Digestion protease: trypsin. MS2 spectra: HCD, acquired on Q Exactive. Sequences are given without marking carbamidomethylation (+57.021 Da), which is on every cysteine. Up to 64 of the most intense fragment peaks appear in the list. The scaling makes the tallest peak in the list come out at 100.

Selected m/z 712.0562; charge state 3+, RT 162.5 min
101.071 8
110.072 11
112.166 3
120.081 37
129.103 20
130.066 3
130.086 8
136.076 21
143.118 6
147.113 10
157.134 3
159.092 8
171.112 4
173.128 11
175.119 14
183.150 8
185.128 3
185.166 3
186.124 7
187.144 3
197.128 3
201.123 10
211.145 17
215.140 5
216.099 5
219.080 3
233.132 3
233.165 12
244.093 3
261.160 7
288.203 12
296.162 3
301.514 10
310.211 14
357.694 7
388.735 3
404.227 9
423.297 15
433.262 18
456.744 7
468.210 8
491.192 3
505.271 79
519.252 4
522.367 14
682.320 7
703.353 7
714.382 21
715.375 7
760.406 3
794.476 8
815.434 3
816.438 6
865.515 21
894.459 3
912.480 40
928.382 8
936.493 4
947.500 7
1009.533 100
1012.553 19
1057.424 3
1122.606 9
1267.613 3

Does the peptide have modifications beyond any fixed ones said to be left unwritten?
The answer is yes: oxidation on M10.

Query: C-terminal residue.
Arginine, symbol R.

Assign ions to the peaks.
{"y1": 175.119, "y2": 288.203, "y6": 714.382, "y6++": 357.694, "y7": 815.434, "y8": 912.480, "y8++": 456.744, "y9": 1009.533, "y9++": 505.271, "y10": 1122.606, "b2": 211.145, "b3": 310.211, "b4": 423.297, "b5": 522.367, "b8": 794.476, "b9": 865.515, "b10": 1012.553, "a2": 183.150, "int(SQ)": 216.099, "int(AM(ox))": 219.080, "int(PPT)": 296.162, "imm Q": 101.071}

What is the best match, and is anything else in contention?
PLVLVGSQAM(ox)LPPTPAEELR
Confidence in the match: confident
Could also be: none

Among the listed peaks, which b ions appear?
b2, b3, b4, b5, b8, b9 and b10.

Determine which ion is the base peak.
Assignment for m/z 1009.533: y9, i.e. the last 9 residues (PPTPAEELR), charge 1+.

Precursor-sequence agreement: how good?
The m/z should be 712.0574 in theory, so the error is -1.7 ppm.